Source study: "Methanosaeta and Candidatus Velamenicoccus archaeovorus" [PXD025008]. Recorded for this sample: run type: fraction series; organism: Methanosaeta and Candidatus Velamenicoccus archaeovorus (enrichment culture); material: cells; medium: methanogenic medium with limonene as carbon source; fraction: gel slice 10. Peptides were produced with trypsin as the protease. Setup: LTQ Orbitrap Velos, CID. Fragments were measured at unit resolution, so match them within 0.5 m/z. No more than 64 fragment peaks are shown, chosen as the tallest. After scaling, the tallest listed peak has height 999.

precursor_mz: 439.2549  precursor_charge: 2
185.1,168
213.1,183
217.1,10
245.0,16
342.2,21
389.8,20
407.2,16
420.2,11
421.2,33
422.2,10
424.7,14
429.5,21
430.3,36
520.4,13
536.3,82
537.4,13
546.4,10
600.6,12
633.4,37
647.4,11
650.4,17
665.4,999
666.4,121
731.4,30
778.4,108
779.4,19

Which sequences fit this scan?
* VLEEFLK | 0.99

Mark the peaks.
407.2 = y_3+; 536.3 = y_4+; 665.4 = y_5+; 778.4 = y_6+; 389.8 = y_6++; 213.1 = b_2+; 342.2 = b_3+; 731.4 = b_6+; 185.1 = a_2+; 430.3 = precursor-H2O++; 537.4 = y_4+ isotope; 666.4 = y_5+ isotope; 779.4 = y_6+ isotope